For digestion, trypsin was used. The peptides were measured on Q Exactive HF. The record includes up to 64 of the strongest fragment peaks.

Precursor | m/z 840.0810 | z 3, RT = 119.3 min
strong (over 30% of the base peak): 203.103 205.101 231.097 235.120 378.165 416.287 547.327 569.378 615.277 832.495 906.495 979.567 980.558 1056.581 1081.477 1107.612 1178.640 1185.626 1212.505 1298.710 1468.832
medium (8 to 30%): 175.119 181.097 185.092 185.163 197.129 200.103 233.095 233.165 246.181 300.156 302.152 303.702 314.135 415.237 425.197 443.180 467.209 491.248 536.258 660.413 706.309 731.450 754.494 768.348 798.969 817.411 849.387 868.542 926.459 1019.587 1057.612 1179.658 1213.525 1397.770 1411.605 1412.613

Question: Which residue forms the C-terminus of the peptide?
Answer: That is lysine (K).

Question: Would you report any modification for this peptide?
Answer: Modifications to report: none.

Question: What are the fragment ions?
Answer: 246.181 -> y2+; 416.287 -> y4+; 547.327 -> y5+; 660.413 -> y6+; 731.450 -> y7+; 832.495 -> y8+; 979.567 -> y9+; 1107.612 -> y10+; 233.095 -> b2+; 467.209 -> b4+; 768.348 -> b7+; 1081.477 -> b10+; 1212.505 -> b11+; 1411.605 -> b13+; 706.309 -> b13++; 205.101 -> a2+; 302.152 -> a3+; 314.135 -> internal PTD; 415.237 -> internal LMAV; 536.258 -> internal PHPGF; 615.277 -> internal PGFPTD; 1412.613 -> b13+ isotope

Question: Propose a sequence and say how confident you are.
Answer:
* TMPHPGFPTDMQAQFTALMAVVK, 99%
Likely interfering peptide: TEFLYMDSQDFPTEDEQYEAYKAVLEGMNGKPVVVR (5+), giving 175.119 -> y1+; 231.097 -> b2+; 378.165 -> b3+; 491.248 -> b4+; 569.378 -> y5+; 754.494 -> y7+; 868.542 -> y8+; 1468.832 -> y14+